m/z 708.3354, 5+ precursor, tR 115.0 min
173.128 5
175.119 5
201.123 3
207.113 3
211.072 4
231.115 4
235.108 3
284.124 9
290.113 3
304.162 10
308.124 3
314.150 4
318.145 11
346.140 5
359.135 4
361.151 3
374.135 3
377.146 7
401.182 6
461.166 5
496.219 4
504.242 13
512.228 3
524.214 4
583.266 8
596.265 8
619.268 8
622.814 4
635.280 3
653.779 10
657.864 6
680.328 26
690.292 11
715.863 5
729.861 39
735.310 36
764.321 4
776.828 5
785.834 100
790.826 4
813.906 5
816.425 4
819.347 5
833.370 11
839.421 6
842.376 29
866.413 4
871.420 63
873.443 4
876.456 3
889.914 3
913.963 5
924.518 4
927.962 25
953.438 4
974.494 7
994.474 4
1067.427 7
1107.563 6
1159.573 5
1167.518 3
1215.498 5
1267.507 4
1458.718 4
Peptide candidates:
* M(+15.99)LNHAPSVQIHDVPADLLTYDRTDEADAEER | very high, 99%
Modifications: oxidation on M1 | Calculated monoisotopic mass: 3536.6478 Da | Matched intensity: 67% | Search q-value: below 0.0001 | Protein: Histone deacetylase 3 (Hdac3, O88895) | Protein positions: 368-398 | Order not fixed by the main ion series: M1-H4, P6-V8, D12-V13, P14-A15, R22-D24, E25-A26, A28-E29
Assignments:
y1: 175.119
int PAD: 284.124
y2: 304.162
y4: 504.242
b4: 512.228
b5: 583.266
y10^2: 596.265
y5: 619.268
b11^2: 622.814
y11^2: 653.779
b13^2: 729.861
y12^2: 735.310
y13-H2O^2: 776.828
y13^2: 785.834
b15^2: 813.906
y7: 819.347
y14-H2O^2: 833.370
y14^2: 842.376
b8: 866.413
b16^2: 871.420
y15-H2O^2: 889.914
b17^2: 927.962
b9: 994.474
b10: 1107.563
b13: 1458.718

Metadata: Origin (species): Mus musculus. Conditions of this sample: strain: TSGFP trophoblast stem cell line; material: trophoblast stem cells; genotype: Tbl1x-3xFlag overexpression; treatment: PD0325901; dose: 3 µM; extract: anti-FLAG co-immunoprecipitation of nuclear extract, on-bead digest; method: Orbitrap Fusion Lumos. Digest: trypsin. Ion dissociation was performed by HCD.